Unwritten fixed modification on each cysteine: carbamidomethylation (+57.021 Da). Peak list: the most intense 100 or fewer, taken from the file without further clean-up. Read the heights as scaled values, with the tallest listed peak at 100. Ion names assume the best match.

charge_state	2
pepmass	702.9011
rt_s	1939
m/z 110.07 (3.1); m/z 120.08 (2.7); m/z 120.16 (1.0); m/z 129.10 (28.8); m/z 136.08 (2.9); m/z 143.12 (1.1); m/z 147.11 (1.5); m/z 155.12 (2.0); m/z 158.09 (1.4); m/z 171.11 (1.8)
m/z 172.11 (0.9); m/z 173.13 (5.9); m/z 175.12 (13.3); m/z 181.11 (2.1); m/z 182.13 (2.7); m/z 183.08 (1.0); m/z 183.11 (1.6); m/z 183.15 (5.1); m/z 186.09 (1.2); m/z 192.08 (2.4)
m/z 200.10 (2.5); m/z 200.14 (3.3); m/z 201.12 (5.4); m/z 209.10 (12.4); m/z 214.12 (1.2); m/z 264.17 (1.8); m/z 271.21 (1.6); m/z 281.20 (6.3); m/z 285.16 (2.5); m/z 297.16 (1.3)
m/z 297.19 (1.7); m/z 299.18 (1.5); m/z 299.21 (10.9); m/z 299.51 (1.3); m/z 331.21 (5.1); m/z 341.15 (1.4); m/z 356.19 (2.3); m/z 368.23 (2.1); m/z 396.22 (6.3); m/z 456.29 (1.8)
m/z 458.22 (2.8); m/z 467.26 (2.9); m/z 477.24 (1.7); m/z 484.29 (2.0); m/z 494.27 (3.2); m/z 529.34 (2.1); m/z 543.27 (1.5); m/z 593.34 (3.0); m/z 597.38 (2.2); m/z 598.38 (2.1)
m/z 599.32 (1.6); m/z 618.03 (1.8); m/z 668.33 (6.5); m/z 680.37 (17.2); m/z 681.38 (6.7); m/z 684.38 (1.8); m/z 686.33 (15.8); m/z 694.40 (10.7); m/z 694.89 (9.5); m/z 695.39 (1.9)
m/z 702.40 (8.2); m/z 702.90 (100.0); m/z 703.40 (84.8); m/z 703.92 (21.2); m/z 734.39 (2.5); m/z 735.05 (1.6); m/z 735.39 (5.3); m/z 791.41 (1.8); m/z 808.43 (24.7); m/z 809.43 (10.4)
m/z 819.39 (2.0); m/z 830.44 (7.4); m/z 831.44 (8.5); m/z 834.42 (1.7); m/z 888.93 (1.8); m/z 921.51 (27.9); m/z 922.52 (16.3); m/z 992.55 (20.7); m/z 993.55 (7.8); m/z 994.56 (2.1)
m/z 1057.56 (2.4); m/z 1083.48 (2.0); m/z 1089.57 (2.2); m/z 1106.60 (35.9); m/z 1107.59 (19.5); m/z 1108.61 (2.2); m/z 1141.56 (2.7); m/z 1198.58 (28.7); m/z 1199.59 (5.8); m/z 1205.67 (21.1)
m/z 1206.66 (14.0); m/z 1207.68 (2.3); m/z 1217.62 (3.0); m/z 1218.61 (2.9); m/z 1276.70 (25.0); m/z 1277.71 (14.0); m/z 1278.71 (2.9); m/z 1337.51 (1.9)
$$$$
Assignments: y1 +R = 175.12; y3 +GV = 331.21; y4 +Y = 494.27; y5 +V = 593.34; y6 +S = 680.37; y7 +Q = 808.43; y8 +L = 921.51; y9 +A = 992.55; y10 +N = 1106.60; y11 +V = 1205.67; y12 +A = 1276.70; b2 +KA = 200.14; b3 +V = 299.21; b5 +NA = 484.29; b6 +L = 597.38; y1-NH3 = 158.09; y4-NH3 = 477.24; y7-NH3 = 791.41; y10-NH3 = 1089.57; b2-H2O = 182.13; b2-NH3 = 183.11; b3-H2O = 281.20; b4-NH3 = 396.22; b5-NH3 = 467.26; b10-NH3 = 1057.56; a3 = 271.21; a5 = 456.29; precursor-NH3²⁺ = 694.40; precursor²⁺ = 702.90; internal AV-CO = 143.12; internal AV = 171.11; internal NA = 186.09; internal VN = 214.12; internal AVN = 285.16; internal AVNA = 356.19; imm. Y = 136.08; y6+i = 681.38; precursor²⁺+i = 703.40; y8+i = 922.52; y9+i = 993.55; y9+2i = 994.56; y10+i = 1107.59; y11+i = 1206.66; y12+i = 1277.71; y12+2i = 1278.71
Likeliest peptide: KAVNALQSVYGVR
Assignment confidence: firm
Chemical formula: C62H105N19O18; Calculated mass: 1403.7885 Da; Mass error: -0.6 ppm; Cleavages seen: 11 of 12; Observed mass: 1403.788 Da; Residues the ladder does not order: G11-V12

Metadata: The biological source of the sample is Homo sapiens. Precursors were fragmented using HCD.